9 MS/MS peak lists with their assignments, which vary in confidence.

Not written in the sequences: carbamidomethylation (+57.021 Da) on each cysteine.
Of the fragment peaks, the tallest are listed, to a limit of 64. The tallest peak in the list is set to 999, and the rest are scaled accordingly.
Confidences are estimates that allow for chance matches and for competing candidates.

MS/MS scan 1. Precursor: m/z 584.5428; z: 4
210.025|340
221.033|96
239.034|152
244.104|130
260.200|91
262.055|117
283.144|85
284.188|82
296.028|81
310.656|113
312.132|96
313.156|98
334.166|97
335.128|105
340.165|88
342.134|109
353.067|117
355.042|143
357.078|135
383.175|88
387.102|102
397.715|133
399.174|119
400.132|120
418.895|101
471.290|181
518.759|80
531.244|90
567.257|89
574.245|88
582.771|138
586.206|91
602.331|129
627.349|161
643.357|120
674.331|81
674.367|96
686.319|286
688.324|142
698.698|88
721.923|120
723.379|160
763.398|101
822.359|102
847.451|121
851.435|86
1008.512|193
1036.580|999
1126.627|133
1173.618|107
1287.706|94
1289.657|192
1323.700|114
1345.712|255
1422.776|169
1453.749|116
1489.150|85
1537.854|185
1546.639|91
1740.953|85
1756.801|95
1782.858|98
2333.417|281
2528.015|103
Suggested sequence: YMDRIENIENLPSSTTPNIK, probability 0.90
Assignments:
y2	260.200
y4	471.290
y8	847.451
b5++	340.165
b9++	582.771

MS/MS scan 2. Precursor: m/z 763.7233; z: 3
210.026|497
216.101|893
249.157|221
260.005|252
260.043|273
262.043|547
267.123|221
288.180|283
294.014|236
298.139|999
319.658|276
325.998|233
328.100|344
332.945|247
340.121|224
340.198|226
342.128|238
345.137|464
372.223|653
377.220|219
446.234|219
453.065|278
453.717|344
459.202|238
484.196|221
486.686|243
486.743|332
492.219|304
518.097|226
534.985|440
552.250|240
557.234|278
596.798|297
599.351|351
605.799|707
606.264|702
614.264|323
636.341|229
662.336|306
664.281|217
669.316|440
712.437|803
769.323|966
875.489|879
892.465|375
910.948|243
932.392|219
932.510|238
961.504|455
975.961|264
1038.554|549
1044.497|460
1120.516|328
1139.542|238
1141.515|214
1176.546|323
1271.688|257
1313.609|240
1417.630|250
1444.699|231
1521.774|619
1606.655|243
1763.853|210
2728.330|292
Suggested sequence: NKGLTYNDTMLYYLNLPQK, probability 0.90
Assignments:
y3	372.223
y5	599.351
y6	712.437
y7	875.489
y8	1038.554
b8++	453.717
b10-H2O	1120.516

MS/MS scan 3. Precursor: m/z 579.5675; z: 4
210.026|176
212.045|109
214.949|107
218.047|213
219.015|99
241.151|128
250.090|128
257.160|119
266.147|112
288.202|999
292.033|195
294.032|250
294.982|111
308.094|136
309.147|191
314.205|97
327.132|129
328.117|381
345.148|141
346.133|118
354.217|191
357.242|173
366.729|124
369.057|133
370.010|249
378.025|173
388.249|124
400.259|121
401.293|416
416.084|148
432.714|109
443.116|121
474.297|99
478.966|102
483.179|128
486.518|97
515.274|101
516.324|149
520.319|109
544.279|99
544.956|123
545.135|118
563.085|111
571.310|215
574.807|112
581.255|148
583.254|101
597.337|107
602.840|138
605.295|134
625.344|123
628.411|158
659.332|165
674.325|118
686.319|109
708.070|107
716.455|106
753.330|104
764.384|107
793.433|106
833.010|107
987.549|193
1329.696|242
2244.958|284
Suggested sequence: SLLVKDTSNEQLTEELLNLR, probability 0.90
Assignments:
y2	288.202
y5	628.411
y8	987.549
b3	314.205
b10++	544.279

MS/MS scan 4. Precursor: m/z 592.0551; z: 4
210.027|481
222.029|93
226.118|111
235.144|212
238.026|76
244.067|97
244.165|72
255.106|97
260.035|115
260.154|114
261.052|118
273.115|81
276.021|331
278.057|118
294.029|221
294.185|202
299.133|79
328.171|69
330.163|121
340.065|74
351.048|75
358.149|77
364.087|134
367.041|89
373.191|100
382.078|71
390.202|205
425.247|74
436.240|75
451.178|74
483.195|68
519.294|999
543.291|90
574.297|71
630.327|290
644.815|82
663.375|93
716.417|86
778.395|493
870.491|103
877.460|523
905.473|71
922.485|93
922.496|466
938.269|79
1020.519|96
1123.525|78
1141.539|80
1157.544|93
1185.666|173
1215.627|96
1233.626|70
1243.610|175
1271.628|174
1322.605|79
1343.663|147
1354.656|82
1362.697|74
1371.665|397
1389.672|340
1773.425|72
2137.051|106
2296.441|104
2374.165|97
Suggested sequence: GANTSFVKNPTGNTVVMQPQFK, probability 0.90
Assignments:
y2	294.185
y4	519.294
y4++	260.154
y6	778.395
y7	877.460
b13++	644.815
b14	1389.672
y5-NH3	630.327
b12-NH3	1157.544
b14-H2O	1371.665

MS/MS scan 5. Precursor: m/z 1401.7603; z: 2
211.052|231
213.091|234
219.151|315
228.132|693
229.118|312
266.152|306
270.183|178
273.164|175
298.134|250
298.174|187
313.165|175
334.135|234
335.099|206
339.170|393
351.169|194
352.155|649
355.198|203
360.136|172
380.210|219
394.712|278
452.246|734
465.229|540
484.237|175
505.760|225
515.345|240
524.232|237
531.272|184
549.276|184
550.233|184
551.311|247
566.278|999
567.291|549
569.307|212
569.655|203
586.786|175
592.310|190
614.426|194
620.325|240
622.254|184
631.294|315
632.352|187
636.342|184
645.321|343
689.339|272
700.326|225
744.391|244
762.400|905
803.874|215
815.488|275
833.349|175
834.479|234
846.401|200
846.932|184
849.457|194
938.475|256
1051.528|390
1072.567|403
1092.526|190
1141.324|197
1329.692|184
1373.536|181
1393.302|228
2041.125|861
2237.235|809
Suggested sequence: TSYITPVPGGVGPMTVAM(+15.99)LVSNVLLAAK, probability 0.55 / TSYITPVPGGVGPM(+15.99)TVAMLVSNVLLAAK, probability 0.35
The fragments leave the site open.
Assignments, taking the likeliest candidate:
y5	515.345
y6	614.426
y8	815.488
y21	2041.125
y23	2237.235
b3	352.155
b4	465.229
b5	566.278
b7	762.400
b11	1072.567
b3-H2O	334.135
b6-H2O	645.321
b7-H2O	744.391
internal TPV	298.174

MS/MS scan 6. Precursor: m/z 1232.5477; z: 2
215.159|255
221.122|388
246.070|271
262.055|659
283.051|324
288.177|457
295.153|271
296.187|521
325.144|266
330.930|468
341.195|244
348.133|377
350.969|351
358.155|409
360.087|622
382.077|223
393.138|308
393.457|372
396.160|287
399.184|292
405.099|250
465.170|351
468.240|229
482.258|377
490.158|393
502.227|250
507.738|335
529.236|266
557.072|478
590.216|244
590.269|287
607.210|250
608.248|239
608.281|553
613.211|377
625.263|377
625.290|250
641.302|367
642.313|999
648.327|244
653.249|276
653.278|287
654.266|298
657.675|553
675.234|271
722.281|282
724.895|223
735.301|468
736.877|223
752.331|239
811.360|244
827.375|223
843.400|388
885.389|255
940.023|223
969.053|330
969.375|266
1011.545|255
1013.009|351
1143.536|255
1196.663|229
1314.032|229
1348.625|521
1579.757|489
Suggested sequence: LM(+15.99)DNYYSTLDELYNASSSAYK, probability 0.60
Assignments:
y4	468.240
y6	642.313
y8	827.375
b5	653.249
y6-NH3	625.290
y11-NH3++	608.281
a5	625.263

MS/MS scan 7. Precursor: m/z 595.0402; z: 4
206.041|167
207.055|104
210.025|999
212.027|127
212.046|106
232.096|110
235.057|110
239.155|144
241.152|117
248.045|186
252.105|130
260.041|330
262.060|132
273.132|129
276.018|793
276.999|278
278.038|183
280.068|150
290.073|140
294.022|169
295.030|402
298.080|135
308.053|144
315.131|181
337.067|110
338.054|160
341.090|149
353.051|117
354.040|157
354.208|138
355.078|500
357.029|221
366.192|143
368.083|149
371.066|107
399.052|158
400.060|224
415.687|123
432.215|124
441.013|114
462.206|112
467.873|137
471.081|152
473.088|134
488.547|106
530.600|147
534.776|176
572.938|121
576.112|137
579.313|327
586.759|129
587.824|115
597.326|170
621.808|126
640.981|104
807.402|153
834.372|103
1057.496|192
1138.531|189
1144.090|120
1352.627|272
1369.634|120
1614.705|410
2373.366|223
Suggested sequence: KSAGLENSHVDMTEDAITALM(+15.99)K, probability 0.60
Assignments:
y5	579.313
b11	1138.531
b15	1614.705
b13-H2O	1352.627
b16-H2O++	834.372

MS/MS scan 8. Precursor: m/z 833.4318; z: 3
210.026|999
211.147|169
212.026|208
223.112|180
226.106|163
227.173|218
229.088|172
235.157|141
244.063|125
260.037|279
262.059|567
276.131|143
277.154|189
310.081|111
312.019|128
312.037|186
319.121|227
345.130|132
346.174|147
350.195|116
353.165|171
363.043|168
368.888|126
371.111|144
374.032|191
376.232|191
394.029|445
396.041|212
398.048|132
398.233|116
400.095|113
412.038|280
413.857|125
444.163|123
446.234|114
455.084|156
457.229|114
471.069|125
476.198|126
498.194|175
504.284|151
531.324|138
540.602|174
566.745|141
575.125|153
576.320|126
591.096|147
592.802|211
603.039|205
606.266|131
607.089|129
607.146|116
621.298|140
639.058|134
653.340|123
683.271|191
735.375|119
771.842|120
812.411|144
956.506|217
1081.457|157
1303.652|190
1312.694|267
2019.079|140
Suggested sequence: ILSYLEESFITSGNDANIEKVR, probability 0.60
Assignments:
y4	531.324
y12	1303.652
b2	227.173
y11-H2O++	592.802

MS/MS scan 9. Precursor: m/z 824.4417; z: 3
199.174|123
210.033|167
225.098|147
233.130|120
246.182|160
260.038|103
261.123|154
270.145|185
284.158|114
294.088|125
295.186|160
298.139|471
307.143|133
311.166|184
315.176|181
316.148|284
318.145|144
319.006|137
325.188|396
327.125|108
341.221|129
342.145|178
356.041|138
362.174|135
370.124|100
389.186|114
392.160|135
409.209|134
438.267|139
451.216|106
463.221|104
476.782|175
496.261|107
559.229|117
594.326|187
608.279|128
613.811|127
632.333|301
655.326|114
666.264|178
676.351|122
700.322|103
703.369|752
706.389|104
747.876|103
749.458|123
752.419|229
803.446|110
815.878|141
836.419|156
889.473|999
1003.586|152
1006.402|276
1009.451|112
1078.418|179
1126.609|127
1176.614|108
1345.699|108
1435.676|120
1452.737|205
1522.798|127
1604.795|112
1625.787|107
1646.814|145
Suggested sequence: LLNSPNLLSSSQNTISVANANSVK, probability 0.90
Assignments:
y2	246.182
y6	632.333
y7	703.369
y9	889.473
y13	1345.699
b3	341.221
b7	752.419
b11	1126.609
b14-NH3	1452.737
internal PNL	325.188
internal PNLL	438.267

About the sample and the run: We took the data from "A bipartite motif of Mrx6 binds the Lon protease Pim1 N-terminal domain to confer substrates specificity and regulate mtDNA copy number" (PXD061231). Taxonomy: Saccharomyces cerevisiae. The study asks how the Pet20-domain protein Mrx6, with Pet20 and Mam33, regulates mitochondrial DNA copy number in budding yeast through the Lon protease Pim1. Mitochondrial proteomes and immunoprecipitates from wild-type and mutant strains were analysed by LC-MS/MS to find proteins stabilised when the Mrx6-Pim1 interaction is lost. The peptides come from proteins digested with trypsin. Spectrometer: impact II. Multiply charged fragments may be listed at their singly charged m/z, since the data were charge-deconvoluted.